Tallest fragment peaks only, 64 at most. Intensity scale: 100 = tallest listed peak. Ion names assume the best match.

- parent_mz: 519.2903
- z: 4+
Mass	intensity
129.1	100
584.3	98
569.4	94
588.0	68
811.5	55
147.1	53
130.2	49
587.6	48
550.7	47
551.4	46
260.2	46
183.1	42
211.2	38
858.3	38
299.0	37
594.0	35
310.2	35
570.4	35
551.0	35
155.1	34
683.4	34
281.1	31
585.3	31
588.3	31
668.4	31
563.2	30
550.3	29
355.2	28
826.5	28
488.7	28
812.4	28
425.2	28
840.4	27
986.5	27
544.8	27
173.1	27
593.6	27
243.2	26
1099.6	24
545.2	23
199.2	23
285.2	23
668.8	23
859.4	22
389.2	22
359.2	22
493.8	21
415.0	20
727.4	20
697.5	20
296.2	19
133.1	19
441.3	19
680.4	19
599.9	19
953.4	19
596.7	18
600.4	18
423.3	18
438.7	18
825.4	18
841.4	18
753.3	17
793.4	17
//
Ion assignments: y1 (147.1), y2 (260.2), y3 (359.2), y5 (569.4), y5^2 (285.2), y6 (697.5), y7 (826.5), y8 (986.5), y8^2 (493.8), y9 (1099.6), y9^2 (550.7), y10^2 (599.9), y11^2 (668.4), y14^2 (825.4), y15^3 (594.0), b2 (183.1), b3 (296.2), b4 (425.2), b8^2 (438.7), b10^2 (544.8), b13^2 (753.3), y1-H2O (129.1), y2-NH3 (243.2), y5-H2O (551.4), a2 (155.1), b9^2 or y12^3 (488.7), b12-H2O^2 or y6-NH3 (680.4), b15^2 or b8-H2O (858.3), y5 isotope (570.4)
Best hit: [Gln->pyro-Glu]-QALEADKHVLC[Carbamidomethyl]EKPLVLK
Confidence in the match: 99%
PTMs: cyclisation to pyroglutamate on the N-terminus and carbamidomethylation on C11
Elemental formula: C93H156N24O27S
Calculated mass: 2073.1292 Da
Share of listed intensity explained: 47%
Cleavages seen: 13 of 17
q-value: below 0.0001
Taxon: Trichodesmium erythraeum

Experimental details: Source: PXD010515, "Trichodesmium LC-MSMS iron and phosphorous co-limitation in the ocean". The sample was sourced from Trichodesmium erythraeum IMS101. Sample conditions: strain: IMS101. Enzyme used for proteolysis: trypsin. The measurements were made on Orbitrap Fusion. Fragment m/z values are accurate only to about 0.5.